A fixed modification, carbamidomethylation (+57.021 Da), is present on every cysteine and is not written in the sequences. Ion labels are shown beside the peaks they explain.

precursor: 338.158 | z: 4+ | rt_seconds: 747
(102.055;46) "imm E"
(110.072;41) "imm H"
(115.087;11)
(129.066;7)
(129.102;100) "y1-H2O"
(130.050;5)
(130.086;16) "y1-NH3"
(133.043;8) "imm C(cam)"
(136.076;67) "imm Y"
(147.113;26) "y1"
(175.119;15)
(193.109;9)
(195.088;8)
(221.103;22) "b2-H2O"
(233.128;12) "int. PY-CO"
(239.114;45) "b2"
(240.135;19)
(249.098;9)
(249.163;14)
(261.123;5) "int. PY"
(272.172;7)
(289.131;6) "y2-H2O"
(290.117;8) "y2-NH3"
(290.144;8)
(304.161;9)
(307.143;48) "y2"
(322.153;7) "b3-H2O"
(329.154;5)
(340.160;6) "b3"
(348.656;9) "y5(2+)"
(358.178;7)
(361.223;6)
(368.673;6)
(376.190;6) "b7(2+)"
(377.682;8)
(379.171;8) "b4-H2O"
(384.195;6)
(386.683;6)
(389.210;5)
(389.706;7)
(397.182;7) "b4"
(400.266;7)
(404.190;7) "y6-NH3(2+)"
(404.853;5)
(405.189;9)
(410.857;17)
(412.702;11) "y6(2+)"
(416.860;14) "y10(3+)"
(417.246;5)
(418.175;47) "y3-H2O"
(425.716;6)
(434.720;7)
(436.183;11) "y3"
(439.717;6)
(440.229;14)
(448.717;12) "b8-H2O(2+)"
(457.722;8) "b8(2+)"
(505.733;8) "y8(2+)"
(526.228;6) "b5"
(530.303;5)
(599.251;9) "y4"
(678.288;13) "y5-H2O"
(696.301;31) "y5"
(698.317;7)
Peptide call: THTGEKPYECK (confidence 99%)
Calculated mass: 1348.6082 Da
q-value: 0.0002
Order taken from the database: none

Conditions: Sample origin: Homo sapiens. Conditions of this sample: strain: HEK293T; material: cells; genotype: FLAG-KAP1 overexpression. For digestion, trypsin was used. Acquisition details: instrument Q Exactive, fragmentation HCD.